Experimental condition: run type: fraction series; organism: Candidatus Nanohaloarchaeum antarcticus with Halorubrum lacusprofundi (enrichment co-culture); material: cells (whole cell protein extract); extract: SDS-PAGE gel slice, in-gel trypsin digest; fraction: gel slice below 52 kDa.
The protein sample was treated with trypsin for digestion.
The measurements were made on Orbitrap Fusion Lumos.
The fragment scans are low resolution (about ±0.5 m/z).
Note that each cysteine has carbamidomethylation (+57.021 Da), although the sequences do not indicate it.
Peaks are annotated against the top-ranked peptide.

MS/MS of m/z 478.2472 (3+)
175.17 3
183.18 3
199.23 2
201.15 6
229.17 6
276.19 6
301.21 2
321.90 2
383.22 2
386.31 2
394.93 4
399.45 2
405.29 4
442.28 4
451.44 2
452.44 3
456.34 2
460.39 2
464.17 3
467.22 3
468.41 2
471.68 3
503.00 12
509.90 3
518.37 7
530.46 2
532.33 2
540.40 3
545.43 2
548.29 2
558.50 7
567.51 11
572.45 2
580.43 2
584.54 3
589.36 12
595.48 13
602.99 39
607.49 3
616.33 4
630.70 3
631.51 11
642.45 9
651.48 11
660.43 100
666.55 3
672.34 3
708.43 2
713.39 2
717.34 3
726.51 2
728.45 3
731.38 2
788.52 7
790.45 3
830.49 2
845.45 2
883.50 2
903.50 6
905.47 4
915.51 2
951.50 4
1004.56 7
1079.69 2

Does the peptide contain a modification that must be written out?
None.

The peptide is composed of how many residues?
Residue count: 13.

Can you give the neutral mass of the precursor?
1431.720 Da. Working: subtract the proton mass 1.00728 from the m/z, then multiply by 3.

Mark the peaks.
175.17 = y1 +R; 276.19 = y2 +T; 405.29 = y3 +E; 518.37 = y4 +L; 589.36 = y5 +A; 788.52 = y7 +KA; 394.93 = y7(2+); 903.50 = y8 +D; 452.44 = y8(2+); 1004.56 = y9 +T; 503.00 = y9(2+); 567.51 = y10(2+) +E; 602.99 = y11(2+) +A; 229.17 = b2 +LD; 915.51 = b9; 572.45 = y5-NH3; 642.45 = y6-H2O; 651.48 = y12-H2O(2+); 201.15 = a2; 660.43 = y6 or y12(2+)

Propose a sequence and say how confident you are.
#1 LDAETDKAALETR (firm)

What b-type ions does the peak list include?
b2 and b9.